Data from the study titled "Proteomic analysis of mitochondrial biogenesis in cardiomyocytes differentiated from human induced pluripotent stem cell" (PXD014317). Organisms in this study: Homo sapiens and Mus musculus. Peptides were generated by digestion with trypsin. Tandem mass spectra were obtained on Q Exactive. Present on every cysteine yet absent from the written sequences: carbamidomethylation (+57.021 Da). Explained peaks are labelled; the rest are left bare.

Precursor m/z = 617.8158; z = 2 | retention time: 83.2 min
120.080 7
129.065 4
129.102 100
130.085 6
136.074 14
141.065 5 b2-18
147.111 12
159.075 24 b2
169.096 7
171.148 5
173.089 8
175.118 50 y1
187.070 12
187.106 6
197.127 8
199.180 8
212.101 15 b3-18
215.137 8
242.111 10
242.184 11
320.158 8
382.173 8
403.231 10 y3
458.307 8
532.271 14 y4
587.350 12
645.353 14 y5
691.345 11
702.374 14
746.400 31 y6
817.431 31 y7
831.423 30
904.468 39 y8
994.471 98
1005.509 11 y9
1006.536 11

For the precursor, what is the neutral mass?
From (m/z − 1.00728) × 2 we get 1233.617 Da.

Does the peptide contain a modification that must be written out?
No, none.

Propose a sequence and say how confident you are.
ASATSATLELDR
Probability: 99%

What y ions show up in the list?
y1, y3, y4, y5, y6, y7, y8 and y9.

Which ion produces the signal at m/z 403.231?
What appears at m/z 403.231 is y3, namely the last 3 residues (LDR), charge 1+.

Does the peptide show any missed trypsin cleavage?
Count: 0.

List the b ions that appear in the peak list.
b2.